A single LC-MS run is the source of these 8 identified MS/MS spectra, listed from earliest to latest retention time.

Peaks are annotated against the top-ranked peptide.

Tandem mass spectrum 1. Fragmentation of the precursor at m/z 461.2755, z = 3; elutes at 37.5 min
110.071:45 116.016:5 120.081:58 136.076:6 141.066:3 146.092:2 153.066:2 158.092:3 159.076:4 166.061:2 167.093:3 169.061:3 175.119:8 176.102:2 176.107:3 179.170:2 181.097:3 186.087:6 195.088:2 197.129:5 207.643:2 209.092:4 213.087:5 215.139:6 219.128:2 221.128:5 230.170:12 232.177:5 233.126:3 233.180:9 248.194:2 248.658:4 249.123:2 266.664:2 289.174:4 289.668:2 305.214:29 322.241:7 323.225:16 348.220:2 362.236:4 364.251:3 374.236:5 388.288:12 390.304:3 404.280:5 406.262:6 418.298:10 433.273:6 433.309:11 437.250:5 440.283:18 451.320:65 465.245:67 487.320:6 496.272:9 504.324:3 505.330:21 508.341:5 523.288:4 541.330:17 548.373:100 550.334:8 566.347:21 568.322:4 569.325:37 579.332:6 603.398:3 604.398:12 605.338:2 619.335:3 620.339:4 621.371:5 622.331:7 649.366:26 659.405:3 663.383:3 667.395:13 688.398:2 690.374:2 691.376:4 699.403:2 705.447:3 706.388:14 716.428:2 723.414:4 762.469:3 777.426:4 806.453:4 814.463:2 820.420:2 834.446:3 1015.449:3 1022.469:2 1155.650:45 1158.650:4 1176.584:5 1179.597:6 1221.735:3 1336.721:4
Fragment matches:
y1 +K[TMTpro] 451.320
y2 +P 548.373
b1 +[TMTpro]-C[Carbamidomethyl] 465.245
b3 +LA 649.366
b4 +G 706.388
b5 +Q 834.446
y1-H2O 433.309
y3-NH3 659.405
y4-NH3 716.428
a1 437.250
a2 550.334
a3 621.371
a5 806.453
cleaved tag 305.214
Likeliest peptide: [TMTpro]-C[Carbamidomethyl]LAGQPK[TMTpro] - 99%
Taxon: Rattus norvegicus
Residues the ladder does not order: L2-A3

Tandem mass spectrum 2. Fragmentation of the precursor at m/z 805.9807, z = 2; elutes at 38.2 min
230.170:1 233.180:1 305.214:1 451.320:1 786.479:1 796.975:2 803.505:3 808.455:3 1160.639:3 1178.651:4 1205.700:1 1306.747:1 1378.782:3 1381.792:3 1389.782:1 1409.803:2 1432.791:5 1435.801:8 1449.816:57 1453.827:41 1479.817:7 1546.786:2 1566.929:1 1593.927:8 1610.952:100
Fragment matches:
y1 +K[TMTpro] 451.320
y4 +PME 808.455
y8 1205.700
b5 803.505
b8 +PME 1160.639
b5-NH3 786.479
p-H2O++ 796.975
p 1610.952
cleaved tag 305.214
Likeliest peptide: [TMTpro]-TAGLRPMEK[TMTpro] - 90%
Taxon: Rattus norvegicus
Residues the ladder does not order: A2-R5, P6-E8

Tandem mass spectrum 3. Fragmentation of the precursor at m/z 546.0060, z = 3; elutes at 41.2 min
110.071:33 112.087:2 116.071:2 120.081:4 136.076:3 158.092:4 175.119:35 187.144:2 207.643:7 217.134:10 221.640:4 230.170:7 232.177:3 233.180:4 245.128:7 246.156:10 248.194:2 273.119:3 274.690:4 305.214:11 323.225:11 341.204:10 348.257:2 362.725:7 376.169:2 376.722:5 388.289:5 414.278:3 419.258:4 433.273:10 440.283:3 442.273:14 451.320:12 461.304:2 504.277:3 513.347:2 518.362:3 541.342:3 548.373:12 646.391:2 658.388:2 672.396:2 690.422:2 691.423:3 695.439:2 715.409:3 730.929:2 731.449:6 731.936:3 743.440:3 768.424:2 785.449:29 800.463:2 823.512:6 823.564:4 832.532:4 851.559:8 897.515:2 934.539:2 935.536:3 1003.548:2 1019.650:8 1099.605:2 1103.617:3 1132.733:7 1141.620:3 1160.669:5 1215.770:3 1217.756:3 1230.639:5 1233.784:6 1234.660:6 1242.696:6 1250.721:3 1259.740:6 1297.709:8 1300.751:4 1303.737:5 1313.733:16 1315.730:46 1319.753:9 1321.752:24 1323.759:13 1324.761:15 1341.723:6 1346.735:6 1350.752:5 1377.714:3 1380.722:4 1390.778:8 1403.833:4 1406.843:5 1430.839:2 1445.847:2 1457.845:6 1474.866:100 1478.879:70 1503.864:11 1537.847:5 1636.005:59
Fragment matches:
y1 +R 175.119
y4 +TID 504.277
y7 +PAI 785.449
y8 +K[TMTpro] 1217.756
b1 +[TMTpro]-N 419.258
b2 +K[TMTpro] 851.559
b4 +PA 1019.650
b5 +I 1132.733
b6 +T 1233.784
b8++ +ID 731.449
y1-NH3 158.092
y2-NH3 273.119
y7-NH3 768.424
b6-H2O 1215.770
a2 823.564
p 1636.005
imm R-NH3 112.087
cleaved tag 305.214
Likeliest peptide: [TMTpro]-NK[TMTpro]PAITIDR - 90%
Taxon: Rattus norvegicus
Residues the ladder does not order: P3-A4, I7-D8

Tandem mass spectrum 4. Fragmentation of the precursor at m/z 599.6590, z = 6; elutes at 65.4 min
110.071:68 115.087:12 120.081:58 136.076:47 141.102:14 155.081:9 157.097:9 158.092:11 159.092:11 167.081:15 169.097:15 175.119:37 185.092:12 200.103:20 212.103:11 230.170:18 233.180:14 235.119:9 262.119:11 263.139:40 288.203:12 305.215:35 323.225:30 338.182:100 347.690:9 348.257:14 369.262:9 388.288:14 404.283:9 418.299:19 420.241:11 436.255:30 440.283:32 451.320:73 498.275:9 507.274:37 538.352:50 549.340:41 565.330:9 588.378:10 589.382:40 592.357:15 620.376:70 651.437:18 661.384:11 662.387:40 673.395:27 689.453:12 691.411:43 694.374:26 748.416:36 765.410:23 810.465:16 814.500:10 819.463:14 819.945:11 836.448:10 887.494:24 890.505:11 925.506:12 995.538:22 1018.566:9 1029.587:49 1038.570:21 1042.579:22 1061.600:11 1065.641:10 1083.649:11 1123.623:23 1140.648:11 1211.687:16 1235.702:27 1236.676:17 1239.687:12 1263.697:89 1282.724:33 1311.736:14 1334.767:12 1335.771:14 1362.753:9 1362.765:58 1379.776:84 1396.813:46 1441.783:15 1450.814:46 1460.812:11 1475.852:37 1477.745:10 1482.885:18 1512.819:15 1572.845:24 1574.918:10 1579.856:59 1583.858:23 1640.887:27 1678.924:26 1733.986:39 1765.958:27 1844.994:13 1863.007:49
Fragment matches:
y1 +R 175.119
y8 887.494
y10 +PR 1140.648
y11 +A 1211.687
y12 +A 1282.724
y13 +P 1379.776
y14 +A 1450.814
y15 +E 1579.856
y16 +V 1678.924
y17 +S 1765.958
y18 +P 1863.007
b1 +[TMTpro]-M 436.255
b2 +L 549.340
b3 +A 620.376
b4 +A 691.411
b6 +QA 890.505
b7 +Q 1018.566
y1-NH3 158.092
y10-NH3 1123.623
y13-NH3 1362.753
y18-H2O 1844.994
cleaved tag 305.215
Likeliest peptide: [TMTpro]-MLAAQAQLATQGGGQPSVEAPAAPRPTATQLTR - 99%
Taxon: Rattus norvegicus
Residues the ladder does not order: Q5-A6, L8-Q15, P24-R25, P26-T32

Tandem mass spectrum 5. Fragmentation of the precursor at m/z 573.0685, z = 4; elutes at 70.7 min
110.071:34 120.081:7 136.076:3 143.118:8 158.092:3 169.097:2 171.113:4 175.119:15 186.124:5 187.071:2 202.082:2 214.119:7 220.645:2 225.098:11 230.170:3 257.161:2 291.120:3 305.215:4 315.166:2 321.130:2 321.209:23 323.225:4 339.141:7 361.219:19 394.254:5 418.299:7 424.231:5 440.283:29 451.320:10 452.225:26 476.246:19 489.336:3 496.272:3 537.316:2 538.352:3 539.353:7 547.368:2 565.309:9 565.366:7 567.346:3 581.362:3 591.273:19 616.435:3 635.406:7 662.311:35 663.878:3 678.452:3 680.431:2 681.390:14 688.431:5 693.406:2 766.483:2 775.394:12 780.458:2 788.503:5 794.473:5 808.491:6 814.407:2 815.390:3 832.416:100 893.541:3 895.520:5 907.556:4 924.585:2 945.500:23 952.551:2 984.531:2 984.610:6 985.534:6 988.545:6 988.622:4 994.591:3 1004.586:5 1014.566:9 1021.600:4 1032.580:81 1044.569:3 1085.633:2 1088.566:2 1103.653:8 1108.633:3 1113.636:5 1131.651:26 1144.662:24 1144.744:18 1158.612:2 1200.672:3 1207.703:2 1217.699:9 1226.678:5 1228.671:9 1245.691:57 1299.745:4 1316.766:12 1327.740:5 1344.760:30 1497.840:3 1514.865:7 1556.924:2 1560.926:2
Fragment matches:
y1 +R 175.119
y3 +SV 361.219
y4 +D 476.246
y5 +D 591.273
y6 +A 662.311
y7 +L 775.394
y8 +G 832.416
y9 +I 945.500
y10 +V 1044.569
y11 +N 1158.612
b6 1032.580
b7 +V 1131.651
b8 +N 1245.691
b9 +V 1344.760
b11 +IG 1514.865
y1-NH3 158.092
y2-NH3 257.161
y8-H2O 814.407
y8-NH3 815.390
b6-H2O 1014.566
b7-H2O 1113.636
b8-NH3 1228.671
b9-NH3 1327.740
b9-H2O++ 663.878
b11-NH3 1497.840
a6 1004.586
a7 1103.653
a8 1217.699
a9 1316.766
int. IG-CO 143.118
int. IG 171.113
int. VN-CO 186.124
int. AD 187.071
int. SN 202.082
int. VN 214.119
int. SNL 315.166
imm H 110.071
imm Y 136.076
cleaved tag 305.215
Likeliest peptide: [TMTpro]-HSNLLYVNVIGLADDSVR - 99%
Taxon: Rattus norvegicus
Residues the ladder does not order: H1-Y6, S16-V17

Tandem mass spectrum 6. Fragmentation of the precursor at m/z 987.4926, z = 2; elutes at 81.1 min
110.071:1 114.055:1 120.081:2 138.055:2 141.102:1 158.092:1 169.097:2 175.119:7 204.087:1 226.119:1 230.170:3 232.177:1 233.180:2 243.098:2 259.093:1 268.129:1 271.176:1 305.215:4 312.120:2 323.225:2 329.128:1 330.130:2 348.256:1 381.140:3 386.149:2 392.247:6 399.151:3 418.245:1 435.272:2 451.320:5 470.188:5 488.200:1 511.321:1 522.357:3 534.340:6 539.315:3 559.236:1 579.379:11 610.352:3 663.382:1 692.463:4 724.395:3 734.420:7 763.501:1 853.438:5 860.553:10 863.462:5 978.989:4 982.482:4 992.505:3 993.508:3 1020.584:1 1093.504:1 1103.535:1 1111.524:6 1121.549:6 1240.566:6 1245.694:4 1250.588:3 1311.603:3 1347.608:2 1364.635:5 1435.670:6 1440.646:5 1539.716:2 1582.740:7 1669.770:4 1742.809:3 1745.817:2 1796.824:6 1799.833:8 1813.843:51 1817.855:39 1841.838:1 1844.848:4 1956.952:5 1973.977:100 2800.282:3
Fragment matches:
y1 +R 175.119
y3 +FL 435.272
y4 +V 534.340
y5 +E 663.382
y6 +A 734.420
y7 +E 863.462
y8 +E 992.505
y9 +E 1121.549
y10 +E 1250.588
y11 +N 1364.635
y12 +A 1435.670
y13 +F 1582.740
b1 +[TMTpro]-S 392.247
b2 +F 539.315
b3 +A 610.352
b4 +N 724.395
b5 +E 853.438
b6 +E 982.482
b7 +E 1111.524
b8 +E 1240.566
b9 +A 1311.603
b10 +E 1440.646
b11 +V 1539.716
y1-NH3 158.092
y2-NH3 271.176
y3-NH3 418.245
y9-H2O 1103.535
y11-NH3 1347.608
b7-H2O 1093.504
b12-NH3 1669.770
a2 511.321
p-NH3++ 978.989
p 1973.977
int. EEA-H2O 312.120
int. EEA 330.130
imm F 120.081
cleaved tag 305.215
y8 iso1 993.508
Likeliest peptide: [TMTpro]-SFANEEEEAEVFLR - 99%
Taxon: Rattus norvegicus
Residues the ladder does not order: F12-L13

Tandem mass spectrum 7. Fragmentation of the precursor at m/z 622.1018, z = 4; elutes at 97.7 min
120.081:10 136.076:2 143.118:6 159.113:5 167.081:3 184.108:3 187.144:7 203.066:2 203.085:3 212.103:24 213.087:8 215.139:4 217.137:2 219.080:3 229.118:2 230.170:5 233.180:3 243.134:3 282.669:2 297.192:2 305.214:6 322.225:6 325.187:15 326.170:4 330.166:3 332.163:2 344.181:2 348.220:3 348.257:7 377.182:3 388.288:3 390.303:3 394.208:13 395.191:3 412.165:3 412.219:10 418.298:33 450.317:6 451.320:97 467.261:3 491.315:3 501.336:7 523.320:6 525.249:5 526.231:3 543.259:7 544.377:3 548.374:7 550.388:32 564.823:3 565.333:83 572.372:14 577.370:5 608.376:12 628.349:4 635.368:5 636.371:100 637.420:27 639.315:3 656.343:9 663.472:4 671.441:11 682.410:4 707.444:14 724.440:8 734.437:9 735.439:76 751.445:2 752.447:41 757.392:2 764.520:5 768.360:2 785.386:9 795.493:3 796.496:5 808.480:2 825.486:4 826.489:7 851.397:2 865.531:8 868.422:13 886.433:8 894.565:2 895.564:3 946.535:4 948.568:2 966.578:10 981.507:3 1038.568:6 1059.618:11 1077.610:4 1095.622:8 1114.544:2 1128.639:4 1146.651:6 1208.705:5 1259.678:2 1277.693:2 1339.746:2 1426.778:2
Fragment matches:
y1 +K[TMTpro] 451.320
y2 +V 550.388
y3 +S 637.420
y4 +D 752.447
y5 +I 865.531
y6 +T 966.578
y7 +E 1095.622
y8 +L 1208.705
y9 +M 1339.746
y10 +S 1426.778
b1 +[TMTpro]-L 418.298
b2 +M[Oxidation] 565.333
b3 +A 636.371
b4 +V 735.439
b6 +PN 946.535
b7 +L 1059.618
b8 +S 1146.651
b9 +M 1277.693
y4-H2O 734.437
y6-H2O 948.568
y7-H2O 1077.610
b2-CH4SO 501.336
b3-CH4SO 572.372
b4-CH4SO 671.441
b8-H2O 1128.639
b9-H2O 1259.678
a1 390.303
a3 608.376
a4 707.444
int. PN-CO 184.108
int. TI-CO 187.144
int. DS 203.066
int. PN 212.103
int. TI 215.139
int. M[Oxidation]A 219.080
int. ID 229.118
int. LE 243.134
int. PNL 325.187
int. LET-H2O 326.170
int. TID 330.166
int. LSM 332.163
int. LET 344.181
int. PNLS 412.219
int. PNLSM 543.259
int. PNLSML 656.343
cleaved tag 305.214
Likeliest peptide: [TMTpro]-LM[Oxidation]AVPNLSMLETIDSVK[TMTpro] - 99%
Taxon: Rattus norvegicus
Residues the ladder does not order: P5-N6

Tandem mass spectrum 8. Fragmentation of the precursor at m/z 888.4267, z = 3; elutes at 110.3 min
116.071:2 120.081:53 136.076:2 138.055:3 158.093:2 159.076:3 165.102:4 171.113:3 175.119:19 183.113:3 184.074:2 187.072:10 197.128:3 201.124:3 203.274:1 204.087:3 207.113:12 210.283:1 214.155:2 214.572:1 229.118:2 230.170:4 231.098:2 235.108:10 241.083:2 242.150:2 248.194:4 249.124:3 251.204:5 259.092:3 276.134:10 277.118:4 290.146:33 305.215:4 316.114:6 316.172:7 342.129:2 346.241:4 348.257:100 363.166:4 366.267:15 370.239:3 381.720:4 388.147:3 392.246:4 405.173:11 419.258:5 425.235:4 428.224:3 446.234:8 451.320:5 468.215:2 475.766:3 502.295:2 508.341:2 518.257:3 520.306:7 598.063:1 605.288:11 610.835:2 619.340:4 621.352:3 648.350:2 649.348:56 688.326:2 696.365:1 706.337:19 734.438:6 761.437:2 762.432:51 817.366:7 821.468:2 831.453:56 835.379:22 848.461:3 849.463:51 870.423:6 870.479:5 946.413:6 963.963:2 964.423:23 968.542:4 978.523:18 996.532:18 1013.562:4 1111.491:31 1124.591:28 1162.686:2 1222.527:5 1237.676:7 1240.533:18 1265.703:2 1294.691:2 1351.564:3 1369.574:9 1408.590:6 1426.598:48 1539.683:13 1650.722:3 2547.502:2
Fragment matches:
y1 +R 175.119
y2 +D 290.146
y3 +D 405.173
y4 +I 518.257
y5 +S 605.288
y6 +T 706.337
y7 +E 835.379
y8 +E 964.423
y9 +F 1111.491
y10 +E 1240.533
y11 +E 1369.574
y12 +G 1426.598
y13 +L 1539.683
b1 +[TMTpro]-N 419.258
b2 +T 520.306
b3 +E 649.348
b4 +I 762.432
b5 +S 849.463
b6 +F 996.532
b7 +Q 1124.591
b8 +L 1237.676
b9 +G 1294.691
y1-NH3 158.093
y3-NH3 388.147
y6-H2O 688.326
y7-H2O 817.366
y8-H2O 946.413
y10-H2O 1222.527
y11-H2O 1351.564
y12-H2O 1408.590
y14-NH3 1650.722
b2-H2O 502.295
b5-H2O 831.453
b6-H2O 978.523
a3 621.352
a4 734.438
a5 821.468
a6 968.542
int. GE-CO 159.076
int. LG 171.113
int. IS-H2O 183.113
int. GE 187.072
int. IS 201.124
int. SF-CO 207.113
int. QL-CO 214.155
int. ID 229.118
int. TE 231.098
int. SF 235.108
int. EE-H2O 241.083
int. QL 242.150
int. EF-CO 249.124
int. EE 259.092
int. FQ 276.134
int. EF 277.118
int. GEE 316.114
int. SFQ 363.166
imm F 120.081
cleaved tag 305.215
Likeliest peptide: [TMTpro]-NTEISFQLGEEFEETSIDDR - 99%
Taxon: Rattus norvegicus
Residues the ladder does not order: none

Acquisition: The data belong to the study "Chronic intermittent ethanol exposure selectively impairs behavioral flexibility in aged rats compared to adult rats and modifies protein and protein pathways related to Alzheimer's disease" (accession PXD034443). Organism(s): Rattus norvegicus. The sample: material: hippocampus; time: aged (70 weeks old at start); tmt mix: ethanol gavage and water gavage rats; fraction: 10. Proteolysis: trypsin. Mass spectrometer: Q Exactive HF.